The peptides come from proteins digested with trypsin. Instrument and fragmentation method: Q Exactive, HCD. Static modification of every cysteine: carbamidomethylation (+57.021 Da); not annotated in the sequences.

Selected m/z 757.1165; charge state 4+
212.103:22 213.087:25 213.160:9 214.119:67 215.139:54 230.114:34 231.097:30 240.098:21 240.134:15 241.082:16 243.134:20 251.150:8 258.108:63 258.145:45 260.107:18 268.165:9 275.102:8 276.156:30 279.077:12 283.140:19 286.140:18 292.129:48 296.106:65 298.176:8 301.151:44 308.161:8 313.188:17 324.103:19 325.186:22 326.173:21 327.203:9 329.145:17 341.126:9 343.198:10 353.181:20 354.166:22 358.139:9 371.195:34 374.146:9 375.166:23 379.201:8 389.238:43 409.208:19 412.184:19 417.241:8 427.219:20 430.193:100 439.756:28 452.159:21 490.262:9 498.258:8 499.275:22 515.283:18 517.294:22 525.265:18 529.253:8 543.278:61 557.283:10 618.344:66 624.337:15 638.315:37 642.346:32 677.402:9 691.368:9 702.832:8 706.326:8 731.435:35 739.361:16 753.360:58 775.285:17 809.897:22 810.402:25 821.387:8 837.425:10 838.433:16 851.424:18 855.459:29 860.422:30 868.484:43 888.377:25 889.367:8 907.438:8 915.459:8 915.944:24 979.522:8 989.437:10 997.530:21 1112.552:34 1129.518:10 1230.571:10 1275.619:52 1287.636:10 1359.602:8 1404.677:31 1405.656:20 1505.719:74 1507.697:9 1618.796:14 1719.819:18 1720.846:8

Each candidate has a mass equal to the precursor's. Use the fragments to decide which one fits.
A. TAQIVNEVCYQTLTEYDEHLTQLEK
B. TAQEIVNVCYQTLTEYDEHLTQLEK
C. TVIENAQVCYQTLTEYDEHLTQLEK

Choice B, TAQEIVNVCYQTLTEYDEHLTQLEK. The number of matched b and y ions is 21 for A, 24 for B and 21 for C.

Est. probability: 0.90
Lower-ranked matches: TQAEIVNVCYQTLTEYDEHLTQLEK (0.05)
Ions assigned for the first candidate: 430.19 = b4, 1505.72 = y12, 214.12 = internal VN, 618.34 = y5, 296.11 = internal CY-CO, 258.11 = internal QE, 543.28 = b5, 753.36 = y12^2, 215.14 = internal TL, 1275.62 = y10, 292.13 = internal YQ, 258.15 = y2-H2O, 301.15 = b3, 389.24 = y3, 868.48 = y7, 638.32 = y10^2, 731.44 = y6, 371.20 = internal QEI, 230.11 = internal QT, 1112.55 = y9, 642.35 = b6, 1404.68 = y11, 276.16 = y2, 860.42 = y14^2, 231.10 = internal TE, 855.46 = b8, 213.09 = internal TE-H2O, 810.40 = y13^2 M+1, 915.94 = y15-NH3^2, 499.28 = y8^2, 517.29 = y4, 809.90 = y13^2, 325.19 = internal QTL-H2O, 212.10 = internal QT-H2O, 240.10 = internal QE-H2O, 997.53 = y8, 452.16 = internal CYQ, 243.13 = internal EI, 353.18 = internal QEI-H2O, 283.14 = b3-H2O, 324.10 = internal CY, 412.18 = b4-H2O, 525.27 = b5-H2O, 1719.82 = y14, 260.11 = internal VC, 515.28 = a5, 851.42 = y14-H2O^2, 313.19 = internal VNV, 329.15 = internal AQE, 838.43 = b8-NH3, 739.36 = b7-NH3, 624.34 = b6-H2O, 1618.80 = y13, 343.20 = internal QTL, 490.26 = y8-H2O^2, 213.16 = internal IV, 327.20 = internal IVN, 979.52 = y8-H2O, 702.83 = y11^2, 251.15 = internal HL, 915.46 = y15-H2O^2